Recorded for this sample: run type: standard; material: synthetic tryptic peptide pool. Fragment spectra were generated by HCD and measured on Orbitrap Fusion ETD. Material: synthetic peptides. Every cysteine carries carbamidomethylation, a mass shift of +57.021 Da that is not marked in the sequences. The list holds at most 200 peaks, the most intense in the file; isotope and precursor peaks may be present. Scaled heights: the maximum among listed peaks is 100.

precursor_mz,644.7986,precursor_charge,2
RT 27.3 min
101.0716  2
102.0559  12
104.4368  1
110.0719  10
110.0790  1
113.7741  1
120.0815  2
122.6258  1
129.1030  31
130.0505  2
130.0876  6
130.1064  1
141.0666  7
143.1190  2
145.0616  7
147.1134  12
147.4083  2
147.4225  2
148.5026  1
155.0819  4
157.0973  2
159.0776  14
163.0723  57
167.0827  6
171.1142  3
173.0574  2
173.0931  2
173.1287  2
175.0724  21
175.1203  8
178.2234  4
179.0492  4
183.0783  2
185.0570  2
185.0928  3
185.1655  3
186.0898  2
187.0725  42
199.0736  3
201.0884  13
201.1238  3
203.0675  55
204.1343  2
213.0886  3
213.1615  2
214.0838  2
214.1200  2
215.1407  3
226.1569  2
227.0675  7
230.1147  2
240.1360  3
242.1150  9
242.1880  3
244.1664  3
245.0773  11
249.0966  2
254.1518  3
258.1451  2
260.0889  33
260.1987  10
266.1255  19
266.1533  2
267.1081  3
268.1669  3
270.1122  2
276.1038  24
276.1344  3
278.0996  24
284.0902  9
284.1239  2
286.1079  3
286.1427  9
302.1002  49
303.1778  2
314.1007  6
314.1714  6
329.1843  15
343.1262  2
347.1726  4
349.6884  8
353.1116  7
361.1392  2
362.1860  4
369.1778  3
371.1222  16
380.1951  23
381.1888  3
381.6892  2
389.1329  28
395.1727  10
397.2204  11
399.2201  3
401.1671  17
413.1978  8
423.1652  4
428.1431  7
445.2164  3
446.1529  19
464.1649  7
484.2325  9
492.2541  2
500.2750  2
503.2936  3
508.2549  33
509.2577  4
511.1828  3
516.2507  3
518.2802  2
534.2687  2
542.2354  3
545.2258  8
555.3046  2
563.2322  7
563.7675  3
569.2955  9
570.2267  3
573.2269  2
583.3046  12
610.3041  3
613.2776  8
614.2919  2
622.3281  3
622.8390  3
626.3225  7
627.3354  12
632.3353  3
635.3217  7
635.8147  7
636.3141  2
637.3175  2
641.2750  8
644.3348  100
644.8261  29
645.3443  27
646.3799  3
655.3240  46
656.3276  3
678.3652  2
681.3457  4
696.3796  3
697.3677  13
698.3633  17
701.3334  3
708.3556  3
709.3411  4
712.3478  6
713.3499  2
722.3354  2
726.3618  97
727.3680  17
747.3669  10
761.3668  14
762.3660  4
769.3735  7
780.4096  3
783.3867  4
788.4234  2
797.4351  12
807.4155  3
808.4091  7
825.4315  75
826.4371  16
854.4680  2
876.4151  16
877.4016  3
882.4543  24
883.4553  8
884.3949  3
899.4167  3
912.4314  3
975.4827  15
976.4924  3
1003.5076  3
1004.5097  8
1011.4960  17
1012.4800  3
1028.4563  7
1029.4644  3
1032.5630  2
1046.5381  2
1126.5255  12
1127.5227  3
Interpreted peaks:
m/z 163.0723: y2
m/z 278.0996: y3
m/z 464.1649: y5
m/z 563.2322: y6
m/z 380.1951: b3
m/z 508.2549: b4
m/z 655.3240: b5
m/z 726.3618: b6
m/z 825.4315: b7
m/z 882.4543: b8
m/z 1011.4960: b9
m/z 1126.5255: b10
m/z 563.7675: b10++
m/z 145.0616: y2-H2O
m/z 260.0889: y3-H2O
m/z 389.1329: y4-H2O
m/z 446.1529: y5-H2O
m/z 545.2258: y6-H2O
m/z 1028.4563: y10-H2O
m/z 362.1860: b3-H2O
m/z 637.3175: b5-H2O
m/z 708.3556: b6-H2O
m/z 709.3411: b6-NH3
m/z 807.4155: b7-H2O
m/z 808.4091: b7-NH3
m/z 215.1407: a2
m/z 627.3354: a5
m/z 698.3633: a6
m/z 797.4351: a7
m/z 854.4680: a8
m/z 129.1030: internal-VG-CO
m/z 143.1190: internal-AV-CO
m/z 157.0973: internal-VG
m/z 159.0776: internal-GE-CO
m/z 171.1142: internal-AV
m/z 175.0724: internal-DS-CO
m/z 185.0570: internal-DS-H2O
m/z 187.0725: internal-GE
m/z 203.0675: internal-DS
m/z 227.0675: internal-ED-H2O
m/z 245.0773: internal-ED
m/z 249.0966: internal-EH-H2O
m/z 266.1255: internal-HQ
m/z 267.1081: internal-EH
m/z 276.1344: internal-QF
m/z 284.0902: internal-GED-H2O
m/z 286.1427: internal-VGE
m/z 302.1002: internal-GED
m/z 347.1726: internal-QFA
m/z 395.1727: internal-EHQ
m/z 401.1671: internal-VGED
m/z 413.1978: internal-HQF
m/z 484.2325: internal-HQFA
m/z 542.2354: internal-EHQF
m/z 101.0716: imm(Q)
m/z 102.0559: imm(E)
m/z 110.0719: imm(H)
m/z 120.0815: imm(F)
m/z 130.1064: internal-VG-CO isotope
m/z 509.2577: b4 isotope
m/z 656.3276: b5 isotope
m/z 727.3680: b6 isotope
m/z 826.4371: b7 isotope
m/z 883.4553: b8 isotope
m/z 1029.4644: y10-H2O isotope
m/z 1127.5227: b10 isotope
Assignment: LEHQFAVGEDSG
Est. probability: 0.99
Modifications: none
Chemical formula: C55H81N15O21
Share of listed intensity explained: 60%
Bonds covered: 8 of 11
Neutral mass: 1287.583 Da